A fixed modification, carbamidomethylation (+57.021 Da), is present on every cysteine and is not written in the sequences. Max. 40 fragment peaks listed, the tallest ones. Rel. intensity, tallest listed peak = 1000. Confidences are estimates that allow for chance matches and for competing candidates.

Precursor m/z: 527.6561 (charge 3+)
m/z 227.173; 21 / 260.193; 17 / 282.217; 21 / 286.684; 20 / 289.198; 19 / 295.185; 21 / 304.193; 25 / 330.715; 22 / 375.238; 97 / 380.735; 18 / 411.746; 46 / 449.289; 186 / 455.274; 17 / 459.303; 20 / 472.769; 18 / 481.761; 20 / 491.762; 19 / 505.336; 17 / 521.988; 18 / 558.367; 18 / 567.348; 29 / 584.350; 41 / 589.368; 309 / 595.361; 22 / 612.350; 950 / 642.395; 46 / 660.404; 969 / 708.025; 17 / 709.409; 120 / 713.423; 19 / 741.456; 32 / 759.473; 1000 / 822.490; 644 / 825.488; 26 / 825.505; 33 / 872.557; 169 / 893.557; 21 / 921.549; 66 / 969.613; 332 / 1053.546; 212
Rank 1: HVVLYPLVAK[+86.0368]SLR [90%]
PTMs: hydroxyisobutyrylation on K10; Formula: C75H125N19O18; Precursor error: +0.9 ppm; Intensity explained: 88%; Bond coverage: 7 of 12; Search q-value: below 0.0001; Protein match: AH receptor-interacting protein (Aip, O08915); Species: Mus musculus; Neutral mass: 1579.946 Da
What each peak is:
y4²⁺ 295.185
y3 375.238
b7²⁺ 411.746
b4 449.289
precursor-NH3³⁺ 521.988
y4 589.368
b10-NH3²⁺ 595.361
b5 612.350
y5-H2O 642.395
y5 660.404
b6 709.409
y6-H2O 741.456
y6 759.473
b7 822.490
y7 872.557
a8 893.557
b8 921.549
y8 969.613

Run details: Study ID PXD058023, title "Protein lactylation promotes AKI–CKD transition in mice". Sample origin: Mus musculus. Sample conditions: material: kidney. Protein cleavage by trypsin. Instrument | timsTOF Pro. Where isotope peaks gave a fragment's charge, it was converted to its singly charged m/z.